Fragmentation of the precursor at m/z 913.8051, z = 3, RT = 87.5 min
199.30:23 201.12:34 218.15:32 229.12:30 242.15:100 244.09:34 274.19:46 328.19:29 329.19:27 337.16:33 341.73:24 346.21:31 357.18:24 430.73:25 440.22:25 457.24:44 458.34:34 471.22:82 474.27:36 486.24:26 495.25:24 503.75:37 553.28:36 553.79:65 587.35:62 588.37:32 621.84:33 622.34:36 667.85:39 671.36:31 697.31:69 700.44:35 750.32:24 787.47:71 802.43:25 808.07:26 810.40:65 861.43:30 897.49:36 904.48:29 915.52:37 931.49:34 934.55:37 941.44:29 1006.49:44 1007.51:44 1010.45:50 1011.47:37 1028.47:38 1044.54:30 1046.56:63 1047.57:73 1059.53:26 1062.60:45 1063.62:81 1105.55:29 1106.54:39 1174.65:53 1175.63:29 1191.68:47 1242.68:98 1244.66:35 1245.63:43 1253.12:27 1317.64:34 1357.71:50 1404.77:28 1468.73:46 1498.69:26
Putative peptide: IQNDPEIMSILQDPVMQSILQQAK (99%)
Calculated monoisotopic mass: 2738.3983 Da
Mass error: -1.8 ppm
Bond coverage: 16 of 23
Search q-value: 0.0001
From protein: STI1 domain-containing protein (ASPBRDRAFT_420389, A0A1L9U4F9)
Position in protein: 391-414
Measured neutral mass: 2738.393 Da
Order not fixed by the main ion series: I1-Q2, N3-D4, P5-E6, I10-Q12, P14-V15, A23-K24
Peak annotations: y2-NH3 = 201.12, y2 = 218.15, b2 = 242.15, int(QD) = 244.09, y3-NH3 = 329.19, y3 = 346.21, int(LQD) = 357.18, y4-NH3 = 457.24, b4 = 471.22, y4 = 474.27, y5 = 587.35, y11(2+) = 621.84, y11(2+) 13C = 622.34, b6 = 697.31, y6 = 700.44, y7 = 787.47, b7 = 810.40, y8 = 915.52, b8 = 941.44, b9-H2O = 1010.45, b9 = 1028.47, y9 = 1046.56, y9 13C = 1047.57, y11 = 1242.68, y12 = 1357.71, y13-NH3 = 1468.73
Likely interfering peptide: QHAPVSGTVEVIDVIQGAAYLEVLVK, 3+, precursor 912.50. Ions: b3 = 337.16, y4 = 458.34, b10 = 1006.49, b11 = 1105.55

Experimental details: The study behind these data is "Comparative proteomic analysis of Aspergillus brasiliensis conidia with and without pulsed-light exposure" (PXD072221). Sampled organism(s): Aspergillus brasiliensis CBS 101740. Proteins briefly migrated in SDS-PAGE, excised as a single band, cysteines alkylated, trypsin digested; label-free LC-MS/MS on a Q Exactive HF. Experimental condition: strain: CBS 101740; material: conidia; treatment: untreated control; dose: 0 J/cm2. Proteins were subjected to digestion with trypsin. The peptides were measured on Q Exactive HF.